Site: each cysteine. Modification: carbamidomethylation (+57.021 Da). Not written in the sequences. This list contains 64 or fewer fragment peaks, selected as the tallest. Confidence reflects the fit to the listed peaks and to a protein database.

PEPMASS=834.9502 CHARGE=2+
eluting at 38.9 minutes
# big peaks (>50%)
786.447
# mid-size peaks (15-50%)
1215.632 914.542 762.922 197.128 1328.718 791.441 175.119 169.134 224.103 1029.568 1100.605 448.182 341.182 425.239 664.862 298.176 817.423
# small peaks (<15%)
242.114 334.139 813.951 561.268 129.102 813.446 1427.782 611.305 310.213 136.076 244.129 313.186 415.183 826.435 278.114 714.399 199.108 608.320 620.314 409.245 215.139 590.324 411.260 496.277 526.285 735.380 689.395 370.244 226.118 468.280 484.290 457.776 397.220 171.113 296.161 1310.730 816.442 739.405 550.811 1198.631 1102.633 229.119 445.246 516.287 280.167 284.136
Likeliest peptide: (carb)-TPVIDADKPVSSQLR
Posterior probability: 99%
Modifications: carbamylation on the N-terminus
Formula: C71H121N21O25
Precursor error: +1.0 ppm
Matched intensity: 69%
Source protein: Cytoplasmic dynein 1 heavy chain 1 (DYNC1H1, Q14204)
Residues: 122-136
Precursor neutral mass: 1667.886 Da
Peak assignments:
PV-CO internal: 169.13
y1: 175.12
PV internal: 197.13
b2-H2O: 224.10
ID internal: 229.12
b2: 242.11
DK internal: 244.13
PVI internal: 310.21
a3: 313.19
b3: 341.18
IDAD internal: 415.18
PVID internal: 425.24
y8²⁺: 457.78
PVIDA internal: 496.28
y10²⁺: 550.81
y5: 590.32
y11²⁺: 608.32
PVIDAD internal: 611.31
y12²⁺: 664.86
y6: 689.40
y13²⁺: 714.40
y14²⁺: 762.92
y7: 786.45
parent-NH3²⁺: 826.44
y8: 914.54
y9: 1029.57
y10: 1100.61
y11: 1215.63
y12: 1328.72
y13: 1427.78

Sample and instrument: Sample organism: Homo sapiens. The sample: clinical group: histologically normal; time: adult; material: monocytes; extract: basic reversed-phase peptide fractionation; method: basic reversed-phase fractionation, LTQ Orbitrap Elite; fraction: 16. Digestion was done with trypsin. Fragmentation mode: HCD.